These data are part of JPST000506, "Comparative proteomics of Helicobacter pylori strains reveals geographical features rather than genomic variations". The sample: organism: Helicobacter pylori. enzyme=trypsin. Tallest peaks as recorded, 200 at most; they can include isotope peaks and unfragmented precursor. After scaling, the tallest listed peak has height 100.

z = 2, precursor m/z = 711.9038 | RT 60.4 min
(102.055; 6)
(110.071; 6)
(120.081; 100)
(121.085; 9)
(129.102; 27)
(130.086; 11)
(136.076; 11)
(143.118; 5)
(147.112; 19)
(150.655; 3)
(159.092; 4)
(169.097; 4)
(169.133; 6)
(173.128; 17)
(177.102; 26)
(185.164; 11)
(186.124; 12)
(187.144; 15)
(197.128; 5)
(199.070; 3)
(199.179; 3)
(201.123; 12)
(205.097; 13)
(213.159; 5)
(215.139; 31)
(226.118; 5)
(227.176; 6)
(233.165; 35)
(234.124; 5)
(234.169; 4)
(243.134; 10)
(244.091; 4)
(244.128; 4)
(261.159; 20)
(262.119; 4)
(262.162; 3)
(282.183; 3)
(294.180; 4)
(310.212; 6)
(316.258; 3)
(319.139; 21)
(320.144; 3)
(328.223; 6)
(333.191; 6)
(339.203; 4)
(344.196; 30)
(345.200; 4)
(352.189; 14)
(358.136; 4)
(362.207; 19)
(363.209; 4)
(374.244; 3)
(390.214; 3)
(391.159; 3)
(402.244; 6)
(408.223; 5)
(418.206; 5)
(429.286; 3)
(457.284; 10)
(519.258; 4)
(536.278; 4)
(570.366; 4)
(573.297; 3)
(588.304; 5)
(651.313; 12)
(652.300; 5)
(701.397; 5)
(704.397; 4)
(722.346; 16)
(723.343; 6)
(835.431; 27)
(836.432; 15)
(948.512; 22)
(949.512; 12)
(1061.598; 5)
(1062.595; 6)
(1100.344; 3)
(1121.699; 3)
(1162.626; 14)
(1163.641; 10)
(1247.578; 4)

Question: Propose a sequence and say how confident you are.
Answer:
* FLTLLLADQNFK [99%]

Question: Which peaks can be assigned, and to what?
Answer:
F immonium: 120.081
F immonium isotope: 121.085
y1-H2O+: 129.102
y1-NH3+: 130.086
y1+: 147.112
internal-LT-CO: 187.144
internal-LT-H2O: 197.128
internal-LL-CO: 199.179
internal-LT: 215.139
internal-LL: 227.176
a2+: 233.165
internal-NF-CO: 234.124
a2+ isotope: 234.169
internal-DQ: 244.091
b2+: 261.159
internal-NF: 262.119
b2+ isotope: 262.162
y2+: 294.180
internal-LTL-H2O: 310.212
internal-LTL: 328.223
b3-H2O+: 344.196
b3-H2O+ isotope: 345.200
internal-DQN: 358.136
b3+: 362.207
b3+ isotope: 363.209
y3-H2O+: 390.214
y3+: 408.223
b4-H2O+: 457.284
y4-NH3+: 519.258
y4+: 536.278
b5-H2O+: 570.366
y5+: 651.313
y6+: 722.346
y6+ isotope: 723.343
y7+: 835.431
y7+ isotope: 836.432
y8+: 948.512
y8+ isotope: 949.512
y9+: 1061.598
y9+ isotope: 1062.595

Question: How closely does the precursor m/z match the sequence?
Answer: The calculated value is m/z 711.9032, and the resulting error is +0.8 ppm.